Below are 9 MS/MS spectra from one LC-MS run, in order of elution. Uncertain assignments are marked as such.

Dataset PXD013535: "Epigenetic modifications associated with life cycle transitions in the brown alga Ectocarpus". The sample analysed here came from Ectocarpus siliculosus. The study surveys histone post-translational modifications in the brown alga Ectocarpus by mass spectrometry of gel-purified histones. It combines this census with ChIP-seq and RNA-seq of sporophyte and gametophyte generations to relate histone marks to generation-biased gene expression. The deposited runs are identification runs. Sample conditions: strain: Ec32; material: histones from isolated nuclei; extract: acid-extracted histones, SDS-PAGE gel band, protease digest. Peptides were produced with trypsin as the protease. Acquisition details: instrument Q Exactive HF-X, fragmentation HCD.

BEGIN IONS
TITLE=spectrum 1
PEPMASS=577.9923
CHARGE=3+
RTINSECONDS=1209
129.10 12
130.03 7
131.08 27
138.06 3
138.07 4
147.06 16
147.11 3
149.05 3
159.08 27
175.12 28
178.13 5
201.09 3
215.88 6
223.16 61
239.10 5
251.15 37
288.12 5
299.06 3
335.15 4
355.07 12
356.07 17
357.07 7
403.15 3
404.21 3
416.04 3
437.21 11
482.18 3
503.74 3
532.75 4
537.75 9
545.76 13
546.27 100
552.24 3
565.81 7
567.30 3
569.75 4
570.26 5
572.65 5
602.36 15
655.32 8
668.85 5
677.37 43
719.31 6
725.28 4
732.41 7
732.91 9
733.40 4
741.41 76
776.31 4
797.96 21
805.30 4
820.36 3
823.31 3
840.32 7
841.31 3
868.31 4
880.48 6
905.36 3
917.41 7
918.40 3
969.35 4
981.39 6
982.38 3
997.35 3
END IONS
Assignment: HIKPTRPGQN[Deamidated]GEIKR (confidence 75%)
Interpreted peaks:
175.12: y1+
223.16: a2+
251.15: b2+
565.81: b10++
602.36: y5+
668.85: y12-NH3++
677.37: y12++
732.41: y13-H2O++
732.91: y13-NH3++
741.41: y13++
797.96: y14++

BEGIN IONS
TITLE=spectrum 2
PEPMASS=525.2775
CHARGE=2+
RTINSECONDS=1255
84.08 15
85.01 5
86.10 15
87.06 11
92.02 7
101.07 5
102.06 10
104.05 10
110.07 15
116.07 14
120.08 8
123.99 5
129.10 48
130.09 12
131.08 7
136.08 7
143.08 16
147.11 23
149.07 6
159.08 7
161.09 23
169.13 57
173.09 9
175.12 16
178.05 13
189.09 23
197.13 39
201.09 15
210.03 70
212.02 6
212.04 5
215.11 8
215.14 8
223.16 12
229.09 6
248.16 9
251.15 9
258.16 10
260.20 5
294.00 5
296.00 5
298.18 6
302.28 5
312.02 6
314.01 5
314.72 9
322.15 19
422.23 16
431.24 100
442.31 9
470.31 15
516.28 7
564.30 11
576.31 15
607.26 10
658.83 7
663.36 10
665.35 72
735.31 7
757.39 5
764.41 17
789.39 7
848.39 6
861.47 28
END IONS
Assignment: STPVTSSAATK (confidence 99%)
Interpreted peaks:
84.08: K-NH3 immonium
129.10: y1-H2O+
130.09: y1-NH3+
147.11: y1+
161.09: a2+
189.09: b2+
248.16: y2+
298.18: int. TPV
422.23: y9-H2O++
431.24: y9++
516.28: precursor-H2O++
564.30: y6+
665.35: y7+
764.41: y8+
861.47: y9+

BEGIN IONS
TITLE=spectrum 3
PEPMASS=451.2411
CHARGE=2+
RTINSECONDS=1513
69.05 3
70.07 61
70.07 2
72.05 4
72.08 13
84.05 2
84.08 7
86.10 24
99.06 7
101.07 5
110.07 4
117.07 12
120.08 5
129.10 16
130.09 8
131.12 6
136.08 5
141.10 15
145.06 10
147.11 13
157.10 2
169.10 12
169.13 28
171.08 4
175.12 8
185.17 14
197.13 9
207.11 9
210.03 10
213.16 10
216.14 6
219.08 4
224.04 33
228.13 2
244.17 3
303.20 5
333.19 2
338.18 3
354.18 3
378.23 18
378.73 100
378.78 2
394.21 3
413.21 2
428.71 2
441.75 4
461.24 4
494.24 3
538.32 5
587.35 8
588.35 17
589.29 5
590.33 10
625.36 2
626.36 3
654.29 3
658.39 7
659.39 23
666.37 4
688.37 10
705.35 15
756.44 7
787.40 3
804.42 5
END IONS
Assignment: PVDGSIASR (confidence 75%)
Interpreted peaks:
70.07: P immonium
72.08: V immonium
86.10: L/I immonium
169.13: a2+
175.12: y1+
197.13: b2+
333.19: y3+
590.33: y6+
705.35: y7+
787.40: y8-NH3+
804.42: y8+

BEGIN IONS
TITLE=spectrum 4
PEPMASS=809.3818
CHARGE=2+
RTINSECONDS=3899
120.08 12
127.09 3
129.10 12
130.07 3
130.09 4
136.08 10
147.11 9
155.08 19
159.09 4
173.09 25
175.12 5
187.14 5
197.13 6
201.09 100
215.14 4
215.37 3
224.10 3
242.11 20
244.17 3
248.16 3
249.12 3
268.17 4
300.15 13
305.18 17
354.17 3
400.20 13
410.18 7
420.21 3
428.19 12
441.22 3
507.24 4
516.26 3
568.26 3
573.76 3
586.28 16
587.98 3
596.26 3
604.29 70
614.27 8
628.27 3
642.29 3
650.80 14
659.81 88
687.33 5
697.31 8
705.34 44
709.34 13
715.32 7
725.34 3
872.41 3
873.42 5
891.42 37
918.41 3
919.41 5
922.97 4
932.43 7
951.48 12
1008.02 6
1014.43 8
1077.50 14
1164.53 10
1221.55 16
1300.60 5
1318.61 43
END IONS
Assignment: AEVPGSWWTPSDGTK (confidence 99%)
Interpreted peaks:
127.09: int. PG-CO
129.10: y1-H2O+
130.09: y1-NH3+
147.11: y1+
155.08: int. PG
159.09: W immonium
173.09: a2+
197.13: int. VP
201.09: b2+
224.10: int. PGS-H2O
242.11: int. PGS
248.16: y2+
300.15: b3+
305.18: y3+
420.21: y4+
428.19: int. PGSW
507.24: y5+
573.76: y10-H2O++
604.29: y6+
614.27: int. PGSWW
650.80: y12-H2O++
659.81: y12++
687.33: y7-H2O+
705.34: y7+
709.34: y13++
715.32: int. PGSWWT
873.42: y8-H2O+
891.42: y8+
1077.50: y9+
1164.53: y10+
1221.55: y11+
1300.60: y12-H2O+
1318.61: y12+

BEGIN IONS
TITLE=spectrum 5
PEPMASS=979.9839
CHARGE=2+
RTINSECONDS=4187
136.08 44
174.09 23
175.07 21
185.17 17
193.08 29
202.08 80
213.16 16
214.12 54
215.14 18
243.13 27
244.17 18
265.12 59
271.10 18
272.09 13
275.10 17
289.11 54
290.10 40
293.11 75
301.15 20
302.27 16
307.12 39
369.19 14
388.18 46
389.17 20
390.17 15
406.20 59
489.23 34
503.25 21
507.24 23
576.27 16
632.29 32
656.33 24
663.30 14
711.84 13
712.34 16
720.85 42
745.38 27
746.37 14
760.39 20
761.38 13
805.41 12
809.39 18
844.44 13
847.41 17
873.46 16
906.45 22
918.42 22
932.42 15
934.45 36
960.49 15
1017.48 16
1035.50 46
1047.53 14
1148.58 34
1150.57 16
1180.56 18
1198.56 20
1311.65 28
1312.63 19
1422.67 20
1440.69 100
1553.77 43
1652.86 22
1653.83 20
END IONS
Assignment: EYLTSSKPEYLEIVNSS (confidence 99%)
Interpreted peaks:
136.08: Y immonium
174.09: int. NS-CO
175.07: y2-H2O+
185.17: int. IV-CO
193.08: y2+
202.08: int. NS
213.16: int. IV
214.12: int. VN
215.14: int. LT
243.13: int. LE
265.12: a2+
275.10: b2-H2O+
289.11: y3-H2O+
290.10: y3-NH3+
293.11: b2+
301.15: int. VNS
307.12: y3+
388.18: b3-H2O+
389.17: y4-NH3+
390.17: int. PEY
406.20: b3+
489.23: b4-H2O+
503.25: int. PEYL
507.24: b4+
576.27: b5-H2O+
632.29: int. PEYLE
656.33: b11++
663.30: b6-H2O+
711.84: b12-H2O++
712.34: b12-NH3++
720.85: b12++
745.38: int. PEYLEI
809.39: b7+
906.45: b8+
1035.50: b9+
1150.57: y10+
1180.56: b10-H2O+
1198.56: b10+
1311.65: b11+
1422.67: b12-H2O+
1440.69: b12+
1553.77: b13+
1652.86: b14+

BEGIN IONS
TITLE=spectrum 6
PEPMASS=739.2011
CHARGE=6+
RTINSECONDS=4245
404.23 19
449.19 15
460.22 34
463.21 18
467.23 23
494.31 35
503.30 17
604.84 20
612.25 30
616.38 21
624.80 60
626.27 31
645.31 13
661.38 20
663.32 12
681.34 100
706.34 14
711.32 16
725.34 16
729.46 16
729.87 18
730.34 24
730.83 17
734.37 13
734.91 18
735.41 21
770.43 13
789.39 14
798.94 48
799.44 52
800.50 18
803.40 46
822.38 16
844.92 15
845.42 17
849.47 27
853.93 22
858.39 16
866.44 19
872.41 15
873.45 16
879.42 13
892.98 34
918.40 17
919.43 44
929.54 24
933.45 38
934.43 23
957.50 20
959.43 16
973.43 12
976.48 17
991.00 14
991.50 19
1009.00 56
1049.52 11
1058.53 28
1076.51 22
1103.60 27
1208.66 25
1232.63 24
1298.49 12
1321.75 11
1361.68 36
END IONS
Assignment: VPTSHTRNPEEIPFTSTGAEYVCESTGAFLTEEKVQPHLK (confidence 90%)
Interpreted peaks:
494.31: y4+
604.84: y10++
624.80: b11++
661.38: y11++
681.34: b12++
729.87: b13++
734.91: y12++
735.41: y12++ M+1
770.43: y13++
798.94: y14++
799.44: y14++ M+1
803.40: b14++
844.92: b15-H2O++
845.42: b15-NH3++
849.47: y15++
853.93: b15++
892.98: y16++
957.50: y17++
976.48: b18++
1009.00: y18++
1076.51: b20++
1208.66: y10+
1321.75: y11+
1361.68: b12+

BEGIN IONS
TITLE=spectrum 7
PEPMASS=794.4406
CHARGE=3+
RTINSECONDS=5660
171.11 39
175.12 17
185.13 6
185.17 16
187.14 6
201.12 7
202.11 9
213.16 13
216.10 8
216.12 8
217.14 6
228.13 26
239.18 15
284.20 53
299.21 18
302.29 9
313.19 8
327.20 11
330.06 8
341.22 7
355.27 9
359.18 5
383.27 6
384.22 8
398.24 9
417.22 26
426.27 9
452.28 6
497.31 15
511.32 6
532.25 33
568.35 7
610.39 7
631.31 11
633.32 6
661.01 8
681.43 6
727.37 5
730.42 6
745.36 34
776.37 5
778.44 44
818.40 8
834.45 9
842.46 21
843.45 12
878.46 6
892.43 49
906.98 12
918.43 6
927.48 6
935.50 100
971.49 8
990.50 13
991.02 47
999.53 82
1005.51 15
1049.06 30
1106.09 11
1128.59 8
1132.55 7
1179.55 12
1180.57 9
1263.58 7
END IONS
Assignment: VALVQGEQPTLVAEAVAEMLRR as its M+1 isotope (confidence 90%)
Interpreted peaks:
171.11: b2+
175.12: y1+
185.13: int. AL
185.17: int. LV-CO
213.16: int. LV
228.13: int. VQ
284.20: b3+
341.22: int. LVQ
355.27: a4+
383.27: b4+
398.24: int. LVQG
511.32: b5+
568.35: b6+
778.44: y14++
842.46: y15++
906.98: y16++
935.50: y17++
991.02: y18-NH3++
999.53: y18++
1049.06: y19++
1128.59: y10-NH3+

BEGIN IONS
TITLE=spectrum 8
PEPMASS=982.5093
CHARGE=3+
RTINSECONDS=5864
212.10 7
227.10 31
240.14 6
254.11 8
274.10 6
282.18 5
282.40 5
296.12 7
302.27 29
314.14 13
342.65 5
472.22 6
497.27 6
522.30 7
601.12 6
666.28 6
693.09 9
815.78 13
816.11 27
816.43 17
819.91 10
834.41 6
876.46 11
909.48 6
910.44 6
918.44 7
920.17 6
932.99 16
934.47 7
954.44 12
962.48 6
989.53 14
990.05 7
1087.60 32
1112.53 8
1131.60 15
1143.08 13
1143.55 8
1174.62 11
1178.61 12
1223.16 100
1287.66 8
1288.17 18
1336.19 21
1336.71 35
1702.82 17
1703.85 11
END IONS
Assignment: DASPEPSSPVILISGFTNPELRDFVTR as its M+1 isotope (confidence 90%)
Interpreted peaks:
274.10: b3+
296.12: int. SPE-H2O
314.14: int. SPE
522.30: y4+
666.28: b7-H2O+
819.91: y14++
876.46: y15++
932.99: y16++
989.53: y17++
1087.60: y19++
1174.62: y21++
1223.16: y22++
1287.66: y23++
1288.17: y23++ M+1
1336.19: y24++

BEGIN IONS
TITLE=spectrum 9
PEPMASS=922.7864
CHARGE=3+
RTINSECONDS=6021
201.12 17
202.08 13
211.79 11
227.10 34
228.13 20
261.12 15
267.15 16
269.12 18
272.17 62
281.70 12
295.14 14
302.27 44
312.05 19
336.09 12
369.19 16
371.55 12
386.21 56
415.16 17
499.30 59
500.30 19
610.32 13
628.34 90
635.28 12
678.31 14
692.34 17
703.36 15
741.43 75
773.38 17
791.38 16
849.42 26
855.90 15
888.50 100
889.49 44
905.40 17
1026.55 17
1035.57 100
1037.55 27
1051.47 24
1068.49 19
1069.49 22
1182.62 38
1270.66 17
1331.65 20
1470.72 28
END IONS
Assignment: GAGTVEYLYNPESNSFFFLELNPR as its M+2 isotope (confidence 85%)
Interpreted peaks:
201.12: int. TV
227.10: int. PE
228.13: int. LN
267.15: int. FF-CO
269.12: b4-H2O+
272.17: y2+
295.14: int. FF
369.19: y3-NH3+
386.21: y3+
499.30: y4+
610.32: y5-H2O+
628.34: y5+
678.31: b7+
741.43: y6+
773.38: b8-H2O+
791.38: y13-H2O++
888.50: y7+
1035.57: y8+
1051.47: b10-NH3+
1068.49: b10+
1069.49: b10+ M+1
1182.62: y9+
1470.72: y12+